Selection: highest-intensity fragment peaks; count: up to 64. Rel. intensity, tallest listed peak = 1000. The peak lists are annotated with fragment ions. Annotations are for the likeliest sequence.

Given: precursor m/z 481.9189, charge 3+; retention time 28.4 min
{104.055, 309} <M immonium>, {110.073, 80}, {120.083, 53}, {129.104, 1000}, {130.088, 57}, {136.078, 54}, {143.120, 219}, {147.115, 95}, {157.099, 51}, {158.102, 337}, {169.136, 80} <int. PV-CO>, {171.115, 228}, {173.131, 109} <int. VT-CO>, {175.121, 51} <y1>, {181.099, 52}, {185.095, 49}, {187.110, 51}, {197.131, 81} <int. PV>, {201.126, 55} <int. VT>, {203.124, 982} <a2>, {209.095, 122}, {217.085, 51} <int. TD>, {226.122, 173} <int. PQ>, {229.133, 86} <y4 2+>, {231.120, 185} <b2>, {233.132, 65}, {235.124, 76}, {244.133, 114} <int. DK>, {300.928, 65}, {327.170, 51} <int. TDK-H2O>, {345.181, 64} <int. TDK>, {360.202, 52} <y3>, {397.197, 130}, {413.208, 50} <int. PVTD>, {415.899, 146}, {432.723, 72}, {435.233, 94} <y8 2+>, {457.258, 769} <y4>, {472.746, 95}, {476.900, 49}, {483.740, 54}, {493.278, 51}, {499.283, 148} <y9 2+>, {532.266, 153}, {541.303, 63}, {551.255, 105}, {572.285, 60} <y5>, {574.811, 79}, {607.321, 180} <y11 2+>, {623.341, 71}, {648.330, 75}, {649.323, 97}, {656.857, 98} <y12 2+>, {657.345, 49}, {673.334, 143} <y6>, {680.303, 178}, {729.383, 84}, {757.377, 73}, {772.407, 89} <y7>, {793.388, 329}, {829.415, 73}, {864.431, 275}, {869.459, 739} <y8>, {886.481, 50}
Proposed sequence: MVTDKPVTDPQGR (very strong)
Precursor mass error: +11.1 ppm | Matched intensity: 49% | Backbone bonds with an ion: 10 of 12 | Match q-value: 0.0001 | Protein match: Gluconokinase (gntK, A0A7Z8CZ53) | Organism: Carnobacterium divergens | Order not fixed by the main ion series: T3-D4, Q11-G12
Probable second peptide in the scan: VALEM[Oxidation]QEK (2+, m/z 482.25): 147.115 y1 | 171.115 b2 | 551.255 y4 | 680.303 y5 | 793.388 y6 | 864.431 y7

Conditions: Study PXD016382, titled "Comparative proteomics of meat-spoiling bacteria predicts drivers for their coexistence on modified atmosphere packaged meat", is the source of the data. Recorded for this sample: material: bacterial cells; medium: meat simulation medium; time: exponential growth phase. Protease for the digest: trypsin. Instrument: Q Exactive HF-X; fragmentation: HCD.